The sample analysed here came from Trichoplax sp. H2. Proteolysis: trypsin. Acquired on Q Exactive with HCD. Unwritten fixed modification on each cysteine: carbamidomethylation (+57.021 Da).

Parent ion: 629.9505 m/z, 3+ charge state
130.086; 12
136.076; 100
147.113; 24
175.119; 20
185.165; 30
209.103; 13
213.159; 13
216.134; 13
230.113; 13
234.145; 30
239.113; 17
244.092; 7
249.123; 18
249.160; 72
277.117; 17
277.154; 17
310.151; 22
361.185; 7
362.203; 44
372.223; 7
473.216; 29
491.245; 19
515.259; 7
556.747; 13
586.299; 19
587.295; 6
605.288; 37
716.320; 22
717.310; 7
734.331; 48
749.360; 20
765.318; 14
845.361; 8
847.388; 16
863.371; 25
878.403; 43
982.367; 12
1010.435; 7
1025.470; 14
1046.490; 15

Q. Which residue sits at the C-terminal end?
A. K = lysine.

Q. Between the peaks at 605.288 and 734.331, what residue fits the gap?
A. That is a gap of 129.043, so it matches glutamate (E) (residue mass 129.043).

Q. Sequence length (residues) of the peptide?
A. It contains 16 residues.

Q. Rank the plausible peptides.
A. IYTHAYEFEENEGASK
Match confidence: very high
Other contenders: none found

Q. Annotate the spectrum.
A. y1+ +K at 147.113, y2+ +S at 234.145, y4+ +GA at 362.203, y5+ +E at 491.245, y6+ +N at 605.288, y7+ +E at 734.331, y8+ +E at 863.371, y9+ +F at 1010.435, b2+ +IY at 277.154, b4+ +TH at 515.259, b5+ +A at 586.299, b6+ +Y at 749.360, b7+ +E at 878.403, b8+ +F at 1025.470, y1-NH3+ at 130.086, y2-H2O+ at 216.134, y7-H2O+ at 716.320, y7-NH3+ at 717.310, y8-H2O+ at 845.361, a2+ at 249.160, int HA at 209.103, int TH at 239.113, int EN at 244.092, int EF-CO at 249.123, int EF at 277.117, int THA at 310.151, int YTHA at 473.216, Y immonium at 136.076

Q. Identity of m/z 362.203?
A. m/z 362.203 = y4+; the last 4 residues (GASK), charge 1+.

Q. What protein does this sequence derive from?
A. Prolyl 4-hydroxylase alpha subunit domain-containing protein (TRIADDRAFT_64015, B3RZJ9, Trichoplax adhaerens), residues 586 to 601.

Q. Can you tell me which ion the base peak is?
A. The annotation at m/z 136.076 is Y immonium, which stands for the immonium ion of tyrosine.